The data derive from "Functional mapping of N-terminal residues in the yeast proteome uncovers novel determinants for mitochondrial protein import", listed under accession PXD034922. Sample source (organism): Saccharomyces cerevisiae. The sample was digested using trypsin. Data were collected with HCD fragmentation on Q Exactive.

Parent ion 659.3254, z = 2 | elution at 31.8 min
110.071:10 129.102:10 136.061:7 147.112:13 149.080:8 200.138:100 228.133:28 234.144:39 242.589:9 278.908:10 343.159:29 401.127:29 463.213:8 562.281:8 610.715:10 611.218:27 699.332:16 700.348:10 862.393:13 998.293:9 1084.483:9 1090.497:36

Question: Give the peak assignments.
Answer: a2 200.138, y2 234.144, b3 343.159, b2 228.133, y6 699.332, y1 147.112, y7 862.393, immonium H 110.071, y1-H2O 129.102, y5 562.281, y4 463.213

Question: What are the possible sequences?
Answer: NIDLYHVNDSK
Reliability: 0.99

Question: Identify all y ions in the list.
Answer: y1, y2, y4, y5, y6 and y7.

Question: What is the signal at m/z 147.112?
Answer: At m/z 147.112: y1, corresponding to the last residue (K), charge 1+.

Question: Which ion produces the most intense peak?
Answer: The signal at m/z 200.138 corresponds to a2, namely the first 2 residues (NI), charge 1+, minus CO.